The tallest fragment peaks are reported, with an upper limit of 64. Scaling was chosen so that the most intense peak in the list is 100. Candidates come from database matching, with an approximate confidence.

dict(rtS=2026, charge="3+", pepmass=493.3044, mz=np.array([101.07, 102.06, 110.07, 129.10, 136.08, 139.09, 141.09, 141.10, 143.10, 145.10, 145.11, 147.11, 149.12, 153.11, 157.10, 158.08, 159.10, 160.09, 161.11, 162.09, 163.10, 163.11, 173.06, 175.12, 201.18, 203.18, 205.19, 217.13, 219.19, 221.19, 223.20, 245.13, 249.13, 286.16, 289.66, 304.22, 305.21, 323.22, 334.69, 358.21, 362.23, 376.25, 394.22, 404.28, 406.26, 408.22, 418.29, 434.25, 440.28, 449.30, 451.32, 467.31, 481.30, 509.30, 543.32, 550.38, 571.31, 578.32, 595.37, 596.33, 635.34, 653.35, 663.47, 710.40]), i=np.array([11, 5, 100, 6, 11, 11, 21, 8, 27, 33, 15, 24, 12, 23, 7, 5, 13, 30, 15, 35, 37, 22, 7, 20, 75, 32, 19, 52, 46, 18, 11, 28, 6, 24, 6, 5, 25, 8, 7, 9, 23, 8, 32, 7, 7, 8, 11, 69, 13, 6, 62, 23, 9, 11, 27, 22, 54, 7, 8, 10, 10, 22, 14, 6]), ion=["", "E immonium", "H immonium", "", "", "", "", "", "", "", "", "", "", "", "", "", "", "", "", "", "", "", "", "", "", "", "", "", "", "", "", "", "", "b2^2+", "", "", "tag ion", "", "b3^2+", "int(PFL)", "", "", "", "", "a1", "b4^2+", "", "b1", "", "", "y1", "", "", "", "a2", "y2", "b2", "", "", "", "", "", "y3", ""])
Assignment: (itraq8)-EHPFLVK(itraq8)
Est. probability: 99%
Alternative assignments: none
PTMs: an iTRAQ 8-plex tag on the N-terminus and an iTRAQ 8-plex tag on K7 | Elemental formula: C56[13C]14H112N16[15N]2O16 | Error: -0.0 ppm | Protein's organism: Homo sapiens | Order not shown by the fragments: none

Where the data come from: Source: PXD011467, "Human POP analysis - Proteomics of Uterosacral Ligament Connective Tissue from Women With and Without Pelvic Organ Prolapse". The analysed material came from Homo sapiens. Conditions of this sample: material: uterosacral ligament connective tissue. Digest: trypsin. The data come from Q Exactive.